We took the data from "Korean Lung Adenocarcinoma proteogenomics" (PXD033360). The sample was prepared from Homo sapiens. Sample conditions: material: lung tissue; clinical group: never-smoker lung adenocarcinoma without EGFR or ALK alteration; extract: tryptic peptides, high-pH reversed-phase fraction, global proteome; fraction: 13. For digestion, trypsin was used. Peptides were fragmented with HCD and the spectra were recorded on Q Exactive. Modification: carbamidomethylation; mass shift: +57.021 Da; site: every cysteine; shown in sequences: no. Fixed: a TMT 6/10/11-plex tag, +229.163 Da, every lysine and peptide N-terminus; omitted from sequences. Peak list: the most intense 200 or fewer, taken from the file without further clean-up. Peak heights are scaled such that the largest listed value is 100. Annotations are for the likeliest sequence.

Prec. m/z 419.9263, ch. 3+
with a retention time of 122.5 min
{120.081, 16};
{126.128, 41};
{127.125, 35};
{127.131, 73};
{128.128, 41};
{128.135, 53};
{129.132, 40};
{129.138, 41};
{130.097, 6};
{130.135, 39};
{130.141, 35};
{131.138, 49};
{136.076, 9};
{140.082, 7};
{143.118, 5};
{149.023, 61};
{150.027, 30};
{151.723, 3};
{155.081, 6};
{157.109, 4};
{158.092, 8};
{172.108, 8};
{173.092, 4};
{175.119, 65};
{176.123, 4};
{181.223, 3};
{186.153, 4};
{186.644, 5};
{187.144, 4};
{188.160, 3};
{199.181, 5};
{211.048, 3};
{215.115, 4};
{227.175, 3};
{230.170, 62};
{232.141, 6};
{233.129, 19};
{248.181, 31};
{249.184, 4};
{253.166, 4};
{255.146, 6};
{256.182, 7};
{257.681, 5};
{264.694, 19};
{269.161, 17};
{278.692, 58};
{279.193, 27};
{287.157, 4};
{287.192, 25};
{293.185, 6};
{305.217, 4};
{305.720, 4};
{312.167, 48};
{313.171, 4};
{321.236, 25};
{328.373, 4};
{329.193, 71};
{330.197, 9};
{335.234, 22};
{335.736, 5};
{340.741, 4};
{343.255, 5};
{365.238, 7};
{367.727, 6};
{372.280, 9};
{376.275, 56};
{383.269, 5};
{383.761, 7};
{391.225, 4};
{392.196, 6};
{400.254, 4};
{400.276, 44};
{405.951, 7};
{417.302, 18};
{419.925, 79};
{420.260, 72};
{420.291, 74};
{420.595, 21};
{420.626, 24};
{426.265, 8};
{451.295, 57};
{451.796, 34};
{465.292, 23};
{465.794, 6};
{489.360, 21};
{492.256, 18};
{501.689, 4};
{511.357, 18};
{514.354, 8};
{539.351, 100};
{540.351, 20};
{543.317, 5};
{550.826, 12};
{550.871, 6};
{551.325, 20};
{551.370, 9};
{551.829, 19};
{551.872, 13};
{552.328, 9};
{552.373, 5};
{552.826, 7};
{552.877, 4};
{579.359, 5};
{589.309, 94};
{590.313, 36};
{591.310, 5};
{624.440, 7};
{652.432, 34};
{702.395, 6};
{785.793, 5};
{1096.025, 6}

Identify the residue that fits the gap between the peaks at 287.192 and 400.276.
A gap of 113.084 fits leucine or isoleucine (L/I), residue mass 113.084.

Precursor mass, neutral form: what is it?
A neutral mass of 1256.757 Da follows from (m/z − 1.00728) × 3.

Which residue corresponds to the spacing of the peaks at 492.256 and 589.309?
Delta = 97.053; match: proline (P) (residue mass 97.053).

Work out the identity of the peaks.
539.351 (b3-NH3), 589.309 (y5), 419.925 (parent+++), 127.131 (tag reporter), 420.260 (parent+++ M+1), 329.193 (y3), 175.119 (y1), 230.170 (intact tag), 278.692 (b3++), 128.135 (tag reporter), 131.138 (tag reporter), 312.167 (y3-NH3), 400.276 (b2), 128.128 (tag reporter), 129.138 (tag reporter), 126.128 (tag reporter), 129.132 (tag reporter), 130.135 (tag reporter), 590.313 (y5 M+1), 127.125 (tag reporter), 130.141 (tag reporter), 652.432 (b4-NH3), 279.193 (b3++ M+1), 287.192 (b1), 465.292 (b6++), 335.234 (b4++), 420.595 (parent+++ M+2), 540.351 (b3-NH3 M+1), 492.256 (y4), 330.197 (y3 M+1), 136.076 (immonium Y), 372.280 (a2), 158.092 (y1-NH3), 383.761 (b5++), 702.395 (y6), 232.141 (y2), 155.081 (int(PG)), 465.794 (b6++ M+1), 335.736 (b4++ M+1), 215.115 (y2-NH3), 313.171 (y3-NH3 M+1), 157.109 (y1-H2O), 176.123 (y1 M+1)

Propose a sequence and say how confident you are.
1. GIRIPYPGR 0.99

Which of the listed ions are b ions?
b1, b2, b3, b4, b5 and b6.

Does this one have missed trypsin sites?
Missed cleavage count: 1; located after R3.

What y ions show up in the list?
y1, y2, y3, y4, y5 and y6.

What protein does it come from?
Chromobox protein homolog 8 (CBX8, Q9HC52), residues 101 to 109.